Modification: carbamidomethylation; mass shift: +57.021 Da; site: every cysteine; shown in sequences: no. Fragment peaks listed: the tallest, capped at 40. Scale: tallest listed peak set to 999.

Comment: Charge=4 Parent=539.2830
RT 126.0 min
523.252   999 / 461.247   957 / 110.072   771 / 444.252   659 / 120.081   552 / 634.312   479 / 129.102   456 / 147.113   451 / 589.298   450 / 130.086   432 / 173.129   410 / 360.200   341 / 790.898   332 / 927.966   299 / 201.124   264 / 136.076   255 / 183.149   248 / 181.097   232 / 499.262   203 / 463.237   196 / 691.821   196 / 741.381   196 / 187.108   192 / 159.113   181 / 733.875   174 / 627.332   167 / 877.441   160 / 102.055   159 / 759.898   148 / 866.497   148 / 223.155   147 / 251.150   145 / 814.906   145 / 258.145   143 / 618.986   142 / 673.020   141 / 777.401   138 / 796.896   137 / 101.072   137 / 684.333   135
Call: VSITEAMHRNLVDNITGQR
Match confidence: 90%
Mods: none; Theoretical neutral mass: 2153.1011 Da; Taxon: Homo sapiens; Neutral mass: 2153.103 Da; Order not shown by the fragments: V1-S2, E5-A6, M7-D13, G17-R19
Explained peaks:
- 101.07: imm Q
- 102.06: imm E
- 110.07: imm H
- 159.11: a2
- 187.11: b2
- 360.20: y3
- 461.25: y4
- 618.99: y16^3
- 733.88: b13^2
- 777.40: y13^2
- 790.90: b14^2
- 877.44: y15^2
- 927.97: y16^2

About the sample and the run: The sample is from Homo sapiens. Experimental condition: method: Q Exactive, LC-MS/MS. enzyme=trypsin. Fragmentation method: HCD.